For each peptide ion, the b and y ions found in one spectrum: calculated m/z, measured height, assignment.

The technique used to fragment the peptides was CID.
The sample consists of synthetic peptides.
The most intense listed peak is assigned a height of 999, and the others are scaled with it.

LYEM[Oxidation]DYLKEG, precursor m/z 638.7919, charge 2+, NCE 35
(205.0819,80) = y2
(277.1547,140) = b2
(333.1768,390) = y3
(406.1973,70) = b3
(436.1969,50) = y7²⁺
(446.2609,150) = y4
(500.7182,130) = y8²⁺
(536.7546,70) = b8²⁺
(553.2327,80) = b4
(582.2499,230) = y9²⁺
(601.2759,999) = b9²⁺
(609.3243,140) = y5
(668.2596,90) = b5
(724.3512,80) = y6
(831.3229,170) = b6
(871.3866,180) = y7
(944.4070,659) = b7
(1000.4292,480) = y8
(1072.5020,410) = b8
(1163.4926,60) = y9

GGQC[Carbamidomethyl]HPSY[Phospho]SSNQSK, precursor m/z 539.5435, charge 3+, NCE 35
(234.1448,10) = y2
(243.1088,40) = b3
(282.1428,20) = y5²⁺
(325.6588,20) = y6²⁺
(362.2034,60) = y3
(403.1394,50) = b4
(447.1737,30) = y7²⁺
(476.2463,100) = y4
(484.1600,200) = b8²⁺
(490.6897,50) = y8²⁺
(527.6760,579) = b9²⁺
(539.2161,20) = y9²⁺
(563.2784,130) = y5
(571.1921,30) = b10²⁺
(607.7455,220) = y10²⁺
(628.2135,20) = b11²⁺
(637.2511,30) = b6
(650.3104,200) = y6
(687.7609,999) = y11²⁺
(692.2428,20) = b12²⁺
(724.2831,20) = b7
(735.7589,40) = b13²⁺
(751.7901,50) = y12²⁺
(893.3400,70) = y7
(967.3128,10) = b8
(980.3721,40) = y8
(1077.4248,30) = y9

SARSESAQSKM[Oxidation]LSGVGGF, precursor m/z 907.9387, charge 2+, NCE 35
(436.2191,55) = y5
(523.2511,166) = y6
(531.2521,333) = b5
(590.2748,55) = b11²⁺
(618.2842,166) = b6
(636.3351,166) = y7
(689.3213,333) = b7
(690.3328,166) = b13²⁺
(718.8436,111) = b14²⁺
(750.8536,166) = y15²⁺
(768.3777,444) = b15²⁺
(783.3705,222) = y8
(796.8885,278) = b16²⁺
(817.3799,999) = b8
(825.3992,500) = b17²⁺
(828.9041,166) = y16²⁺
(864.4227,55) = y17²⁺
(998.4976,222) = y10
(1032.5068,833) = b10
(1126.5562,55) = y11
(1179.5422,222) = b11
(1284.6252,166) = y13
(1292.6263,389) = b12
(1379.6583,111) = b13

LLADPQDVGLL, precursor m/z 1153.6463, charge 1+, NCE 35
(638.3508,50) = b6
(741.4141,360) = y7
(753.3777,90) = b7
(852.4462,779) = b8
(856.4411,60) = y8
(909.4677,420) = b9
(927.4782,30) = y9
(1022.5517,999) = b10
(1040.5623,50) = y10

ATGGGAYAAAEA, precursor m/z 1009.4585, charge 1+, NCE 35
(415.1936,30) = b6
(578.2569,60) = b7
(595.2722,40) = y6
(649.2940,130) = b8
(720.3311,160) = b9
(780.3522,40) = y9
(791.3682,410) = b10
(837.3737,120) = y10
(920.4108,999) = b11

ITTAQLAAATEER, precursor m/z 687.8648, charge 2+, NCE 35
(215.1390,24) = b2
(304.1616,96) = y2
(316.1867,24) = b3
(387.2238,72) = b4
(430.7273,24) = y8²⁺
(433.2041,217) = y3
(494.7565,48) = y9²⁺
(515.2824,169) = b5
(530.2751,36) = y10²⁺
(534.2518,578) = y4
(580.7990,156) = y11²⁺
(605.2889,662) = y5
(628.3665,289) = b6
(631.3228,132) = y12²⁺
(676.3260,409) = y6
(699.4036,120) = b7
(747.3632,999) = y7
(770.4407,253) = b8
(841.4778,241) = b9
(860.4472,566) = y8
(942.5255,60) = b10
(988.5058,409) = y9
(1059.5430,132) = y10
(1071.5681,48) = b11
(1160.5906,180) = y11
(1200.6107,24) = b12